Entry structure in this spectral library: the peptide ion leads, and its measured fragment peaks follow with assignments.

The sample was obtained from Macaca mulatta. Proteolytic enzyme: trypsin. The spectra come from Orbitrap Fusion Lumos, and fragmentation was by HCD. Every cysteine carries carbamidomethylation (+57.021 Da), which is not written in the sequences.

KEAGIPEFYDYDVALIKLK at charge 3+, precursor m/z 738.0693
m/z=171.387, I=6.8
m/z=178.199, I=21.1
m/z=178.218, I=86.1
m/z=187.309, I=6.9
m/z=199.108, I=8.9 "internal PE-CO"
m/z=201.268, I=7.1
m/z=227.103, I=31.9 "internal PE"
m/z=229.118, I=8.9
m/z=240.184, I=7.0
m/z=251.103, I=13.0 "internal YD-CO"
m/z=256.167, I=7.8
m/z=258.146, I=15.7 "b2"
m/z=260.198, I=12.7 "y2"
m/z=268.166, I=7.3 "internal GIP"
m/z=279.097, I=16.9 "internal YD"
m/z=355.272, I=8.6 "internal LIK"
m/z=369.217, I=19.5
m/z=374.174, I=16.4 "internal PEF"
m/z=388.293, I=29.2 "y3"
m/z=397.209, I=48.3 "internal GIPE"
m/z=399.229, I=10.8
m/z=426.174, I=9.8
m/z=468.284, I=9.1
m/z=471.291, I=15.6 "a5"
m/z=496.278, I=33.6
m/z=499.289, I=100.0 "b5"
m/z=501.379, I=24.9 "y4"
m/z=509.247, I=8.5 "b9-H2O^2"
m/z=532.338, I=8.9
m/z=614.464, I=29.0 "y5"
m/z=625.324, I=9.3
m/z=652.264, I=31.3 "internal PEFYD"
m/z=685.500, I=67.9 "y6"
m/z=725.384, I=52.0 "b7"
m/z=729.373, I=8.6
m/z=755.076, I=9.6
m/z=784.562, I=27.5 "y7"
m/z=857.456, I=24.9 "y14^2"
m/z=872.451, I=48.3 "b8"
m/z=899.595, I=47.2 "y8"
m/z=930.346, I=33.7
m/z=1035.518, I=12.5 "b9"
m/z=1062.659, I=30.0 "y9"
m/z=1150.536, I=35.3 "b10"
m/z=1177.677, I=41.5 "y10"
m/z=1340.737, I=27.4 "y11"
m/z=1428.628, I=24.9 "b12"
m/z=1487.835, I=17.1 "y12"
m/z=1877.937, I=9.9
m/z=1932.602, I=11.1
Posterior probability: 0.99